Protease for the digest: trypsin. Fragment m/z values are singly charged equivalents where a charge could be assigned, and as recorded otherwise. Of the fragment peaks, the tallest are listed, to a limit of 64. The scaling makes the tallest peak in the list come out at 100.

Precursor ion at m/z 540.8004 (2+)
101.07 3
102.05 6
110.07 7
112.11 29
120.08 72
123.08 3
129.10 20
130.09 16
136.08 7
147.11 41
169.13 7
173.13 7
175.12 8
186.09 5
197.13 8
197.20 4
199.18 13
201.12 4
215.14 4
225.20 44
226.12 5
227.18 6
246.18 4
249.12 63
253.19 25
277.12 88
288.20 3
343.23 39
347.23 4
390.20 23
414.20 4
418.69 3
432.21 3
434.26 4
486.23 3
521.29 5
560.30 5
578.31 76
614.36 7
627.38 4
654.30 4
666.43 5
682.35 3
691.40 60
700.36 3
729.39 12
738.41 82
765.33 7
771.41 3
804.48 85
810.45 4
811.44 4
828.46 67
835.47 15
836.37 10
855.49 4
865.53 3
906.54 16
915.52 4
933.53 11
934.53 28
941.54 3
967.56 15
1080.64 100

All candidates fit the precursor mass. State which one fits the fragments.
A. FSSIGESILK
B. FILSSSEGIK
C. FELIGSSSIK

Chosen: C (FELIGSSSIK). In terms of matched b and y ions, the counts are 2 for A, 2 for B and 11 for C.

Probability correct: 99%
Interpreted peaks: 147.11 -> y1, 347.23 -> y3, 434.26 -> y4, 521.29 -> y5, 578.31 -> y6, 691.40 -> y7, 804.48 -> y8, 933.53 -> y9, 277.12 -> b2, 390.20 -> b3, 560.30 -> b5, 129.10 -> y1-H2O, 130.09 -> y1-NH3, 915.52 -> y9-H2O, 249.12 -> a2, 173.13 -> int(SI-CO), 199.18 -> int(LI-CO), 201.12 -> int(SI), 227.18 -> int(LI), 102.05 -> imm E, 120.08 -> imm F